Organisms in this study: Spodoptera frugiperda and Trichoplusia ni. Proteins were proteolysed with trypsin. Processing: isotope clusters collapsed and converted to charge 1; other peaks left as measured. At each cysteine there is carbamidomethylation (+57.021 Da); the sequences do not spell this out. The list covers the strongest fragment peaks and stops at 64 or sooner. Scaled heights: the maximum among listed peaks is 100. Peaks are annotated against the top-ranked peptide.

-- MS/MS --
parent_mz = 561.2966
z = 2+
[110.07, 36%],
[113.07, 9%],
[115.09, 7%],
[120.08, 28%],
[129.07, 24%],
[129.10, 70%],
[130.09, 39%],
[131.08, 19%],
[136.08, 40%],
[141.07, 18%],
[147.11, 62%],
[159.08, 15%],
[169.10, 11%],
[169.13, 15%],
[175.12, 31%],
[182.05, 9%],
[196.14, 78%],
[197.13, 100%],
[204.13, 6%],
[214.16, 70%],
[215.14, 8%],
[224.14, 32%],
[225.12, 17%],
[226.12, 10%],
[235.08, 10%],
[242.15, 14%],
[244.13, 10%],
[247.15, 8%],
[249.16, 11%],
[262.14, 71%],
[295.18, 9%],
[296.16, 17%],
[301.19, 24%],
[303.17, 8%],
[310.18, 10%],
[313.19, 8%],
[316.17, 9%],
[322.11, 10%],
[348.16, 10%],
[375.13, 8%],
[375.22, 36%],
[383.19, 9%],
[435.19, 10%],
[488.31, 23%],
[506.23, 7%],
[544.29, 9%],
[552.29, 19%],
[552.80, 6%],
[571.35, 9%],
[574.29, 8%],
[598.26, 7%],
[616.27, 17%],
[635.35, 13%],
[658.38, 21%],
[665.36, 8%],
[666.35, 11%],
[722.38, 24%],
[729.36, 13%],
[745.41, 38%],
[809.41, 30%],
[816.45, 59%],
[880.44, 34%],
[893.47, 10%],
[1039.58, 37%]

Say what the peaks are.
y1 +K 147.11
y2 +D 262.14
y3 +L 375.22
y4 +L 488.31
y5 +M(ox) 635.35
y6 +S 722.38
y7 +S 809.41
y8 +A 880.44
b2 +QL 242.15
b3 +A 313.19
y1-H2O 129.10
y1-NH3 130.09
y2-H2O 244.13
y5-CH4SO 571.35
y6-CH4SO 658.38
y7-CH4SO 745.41
y8-CH4SO 816.45
b2-H2O 224.14
b2-NH3 225.12
b3-H2O 295.18
b3-NH3 296.16
b4-NH3 383.19
b6-H2O 616.27
b7-H2O 729.36
a2 214.16
SSM(ox) internal 322.11
SM(ox)L internal 348.16
SSM(ox)L internal 435.19

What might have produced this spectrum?
QLASSM(ox)LLDK
Probability: 99%
Other candidates: none in contention

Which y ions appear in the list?
y1, y2, y3, y4, y5, y6, y7 and y8.

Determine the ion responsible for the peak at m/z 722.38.
The signal at m/z 722.38 corresponds to y6, namely the last 6 residues (SMLLDK), charge 1+.

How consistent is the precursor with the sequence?
Referenced to the computed m/z of 561.2972, the error is -1.0 ppm.